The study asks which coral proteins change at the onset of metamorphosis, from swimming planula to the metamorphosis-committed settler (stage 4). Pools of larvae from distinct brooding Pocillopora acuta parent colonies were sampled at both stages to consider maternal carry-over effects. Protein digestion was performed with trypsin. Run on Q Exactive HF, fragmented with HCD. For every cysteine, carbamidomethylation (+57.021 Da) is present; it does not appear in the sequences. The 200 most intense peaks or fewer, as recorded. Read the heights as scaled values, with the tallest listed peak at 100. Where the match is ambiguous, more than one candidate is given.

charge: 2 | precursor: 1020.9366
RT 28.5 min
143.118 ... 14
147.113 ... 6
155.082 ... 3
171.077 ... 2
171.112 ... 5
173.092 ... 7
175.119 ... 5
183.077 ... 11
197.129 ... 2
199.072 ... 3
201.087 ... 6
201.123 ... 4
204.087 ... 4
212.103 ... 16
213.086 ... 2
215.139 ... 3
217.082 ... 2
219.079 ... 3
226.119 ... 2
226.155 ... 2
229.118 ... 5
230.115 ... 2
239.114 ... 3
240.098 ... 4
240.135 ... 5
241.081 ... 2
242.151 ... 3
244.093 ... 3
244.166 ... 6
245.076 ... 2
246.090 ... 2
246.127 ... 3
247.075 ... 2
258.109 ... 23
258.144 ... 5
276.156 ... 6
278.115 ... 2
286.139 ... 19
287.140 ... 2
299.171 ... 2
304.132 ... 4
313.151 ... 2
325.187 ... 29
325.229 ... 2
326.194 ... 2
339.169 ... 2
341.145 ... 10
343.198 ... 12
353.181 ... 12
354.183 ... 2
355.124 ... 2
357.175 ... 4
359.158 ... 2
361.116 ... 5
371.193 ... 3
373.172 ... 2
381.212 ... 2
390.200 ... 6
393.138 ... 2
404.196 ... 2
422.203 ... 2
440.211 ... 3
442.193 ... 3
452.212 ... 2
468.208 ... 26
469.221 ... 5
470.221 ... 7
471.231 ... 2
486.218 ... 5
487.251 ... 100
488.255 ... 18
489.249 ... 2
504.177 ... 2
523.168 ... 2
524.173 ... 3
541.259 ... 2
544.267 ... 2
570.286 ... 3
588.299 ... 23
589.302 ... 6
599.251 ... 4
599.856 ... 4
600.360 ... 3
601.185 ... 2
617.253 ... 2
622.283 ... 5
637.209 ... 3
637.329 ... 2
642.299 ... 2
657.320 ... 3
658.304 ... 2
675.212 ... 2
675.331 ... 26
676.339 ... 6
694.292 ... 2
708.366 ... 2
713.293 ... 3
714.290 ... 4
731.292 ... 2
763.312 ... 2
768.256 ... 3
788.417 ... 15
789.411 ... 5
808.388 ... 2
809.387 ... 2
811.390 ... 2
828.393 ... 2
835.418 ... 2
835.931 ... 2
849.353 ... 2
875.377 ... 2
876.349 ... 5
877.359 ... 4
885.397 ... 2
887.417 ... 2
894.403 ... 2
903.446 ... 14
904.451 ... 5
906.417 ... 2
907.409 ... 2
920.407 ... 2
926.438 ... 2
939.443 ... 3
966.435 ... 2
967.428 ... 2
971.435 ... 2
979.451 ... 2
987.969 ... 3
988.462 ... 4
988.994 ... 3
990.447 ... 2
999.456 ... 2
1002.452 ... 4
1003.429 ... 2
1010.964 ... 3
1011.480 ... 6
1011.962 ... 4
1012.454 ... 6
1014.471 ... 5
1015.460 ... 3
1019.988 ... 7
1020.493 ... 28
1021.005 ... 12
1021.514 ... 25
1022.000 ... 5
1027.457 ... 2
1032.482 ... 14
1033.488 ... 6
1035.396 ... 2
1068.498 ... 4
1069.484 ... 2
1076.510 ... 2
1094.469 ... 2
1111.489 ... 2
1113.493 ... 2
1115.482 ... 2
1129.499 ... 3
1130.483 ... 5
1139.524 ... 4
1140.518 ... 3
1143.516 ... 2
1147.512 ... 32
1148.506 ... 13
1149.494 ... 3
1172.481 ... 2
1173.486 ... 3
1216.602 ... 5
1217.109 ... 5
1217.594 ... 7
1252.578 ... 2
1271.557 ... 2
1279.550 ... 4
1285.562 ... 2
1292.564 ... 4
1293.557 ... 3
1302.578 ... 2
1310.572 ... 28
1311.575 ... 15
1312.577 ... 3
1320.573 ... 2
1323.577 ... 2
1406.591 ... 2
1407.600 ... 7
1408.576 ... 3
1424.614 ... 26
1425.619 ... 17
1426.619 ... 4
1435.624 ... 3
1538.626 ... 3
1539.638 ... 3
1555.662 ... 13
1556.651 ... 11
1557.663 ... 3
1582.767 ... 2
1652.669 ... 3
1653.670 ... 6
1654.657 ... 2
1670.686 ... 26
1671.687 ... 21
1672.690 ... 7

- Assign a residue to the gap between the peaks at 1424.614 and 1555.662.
  With a residue mass of 131.040, methionine (M) matches the gap of 131.048.

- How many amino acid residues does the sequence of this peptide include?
  Its length is 18 residues.

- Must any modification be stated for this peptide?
  No reportable modification.

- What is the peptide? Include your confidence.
  EAGIDMNYDEDLSTPNEK
Assignment confidence: confident

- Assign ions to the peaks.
  147.11 [y1] | 276.16 [y2] | 390.20 [y3] | 487.25 [y4] | 588.30 [y5] | 675.33 [y6] | 788.42 [y7] | 903.45 [y8] | 1032.48 [y9] | 1147.51 [y10] | 1310.57 [y11] | 1424.61 [y12] | 1555.66 [y13] | 1670.69 [y14] | 201.09 [b2] | 258.11 [b3] | 371.19 [b4] | 486.22 [b5] | 258.14 [y2-H2O] | 373.17 [y3-NH3] | 470.22 [y4-NH3] | 570.29 [y5-H2O] | 657.32 [y6-H2O] | 658.30 [y6-NH3] | 1014.47 [y9-H2O] | 1015.46 [y9-NH3] | 1129.50 [y10-H2O] | 1130.48 [y10-NH3] | 1292.56 [y11-H2O] | 1407.60 [y12-NH3] | 1538.63 [y13-NH3] | 1652.67 [y14-H2O] | 1653.67 [y14-NH3] | 183.08 [b2-H2O] | 240.10 [b3-H2O] | 353.18 [b4-H2O] | 468.21 [b5-H2O] | 599.25 [b6-H2O] | 713.29 [b7-H2O] | 876.35 [b8-H2O] | 173.09 [a2] | 230.12 [a3] | 343.20 [a4] | 143.12 [GI-CO internal] | 171.11 [GI internal] | 201.12 [LS internal] | 212.10 [PN internal] | 217.08 [DE-CO internal] | 219.08 [DM-CO internal] | 229.12 [ID internal] | 242.15 [AGI internal] | 244.09 [NE internal] | 245.08 [DE internal] | 246.09 [MN internal] | 247.08 [DM internal] | 278.12 [NY internal] | 286.14 [GID internal] | 313.15 [TPN internal] | 341.15 [PNE internal] | 357.18 [AGID internal] | 361.12 [DMN internal] | 393.14 [NYD internal] | 442.19 [TPNE internal] | 523.17 [YDED internal] | 287.14 [GID internal isotope] | 354.18 [b4-H2O isotope] | 488.26 [y4 isotope] | 589.30 [y5 isotope] | 676.34 [y6 isotope] | 877.36 [b8-H2O isotope] | 904.45 [y8 isotope] | 1033.49 [y9 isotope] | 1148.51 [y10 isotope] | 1293.56 [y11-H2O isotope] | 1311.58 [y11 isotope] | 1312.58 [y11 2nd isotope] | 1425.62 [y12 isotope] | 1426.62 [y12 2nd isotope] | 1539.64 [y13-NH3 isotope] | 1671.69 [y14 isotope] | 1672.69 [y14 2nd isotope]

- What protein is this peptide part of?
  Aspartate--tRNA ligase, cytoplasmic (PMEA_00012605, A0AAU9WUU1, Pocillopora meandrina), residues 659 to 676.

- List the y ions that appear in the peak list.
  y1, y2, y3, y4, y5, y6, y7, y8, y9, y10, y11, y12, y13 and y14.

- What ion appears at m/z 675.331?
  The ion at m/z 675.331 is y6, corresponding to the last 6 residues (STPNEK), charge 1+.